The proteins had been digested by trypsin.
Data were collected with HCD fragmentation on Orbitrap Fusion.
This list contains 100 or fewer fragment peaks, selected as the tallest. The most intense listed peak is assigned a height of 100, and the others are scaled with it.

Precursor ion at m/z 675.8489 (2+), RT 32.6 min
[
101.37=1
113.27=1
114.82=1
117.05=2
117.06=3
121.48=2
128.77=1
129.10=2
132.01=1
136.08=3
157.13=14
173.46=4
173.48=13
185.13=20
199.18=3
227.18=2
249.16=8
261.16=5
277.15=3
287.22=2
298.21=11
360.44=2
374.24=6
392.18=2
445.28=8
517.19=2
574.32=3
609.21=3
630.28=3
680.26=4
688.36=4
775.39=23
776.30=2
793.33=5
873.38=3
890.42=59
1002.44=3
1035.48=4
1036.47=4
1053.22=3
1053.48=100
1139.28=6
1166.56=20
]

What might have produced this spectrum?
ALIYDSNEALNK
Probability: 99%

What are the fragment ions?
129.10 [y(1)-H2O] | 136.08 [imm. Y] | 157.13 [a(2)] | 185.13 [b(2)] | 199.18 [internal-LI-CO] | 227.18 [internal-LI] | 249.16 [internal-IY-CO] | 261.16 [y(2)] | 277.15 [internal-IY] | 298.21 [b(3)] | 374.24 [y(3)] | 392.18 [internal-IYD] | 445.28 [y(4)] | 688.36 [y(6)] | 775.39 [y(7)] | 890.42 [y(8)] | 1035.48 [y(9)-H2O] | 1036.47 [y(9)-H2O isotope] | 1053.48 [y(9)] | 1166.56 [y(10)]

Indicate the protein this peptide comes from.
40S ribosomal protein S24 (rps24b, B6JVQ3), residues 73 to 84.

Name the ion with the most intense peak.
The ion at m/z 1053.48 is y(9), corresponding to the last 9 residues (YDSNEALNK), charge 1+.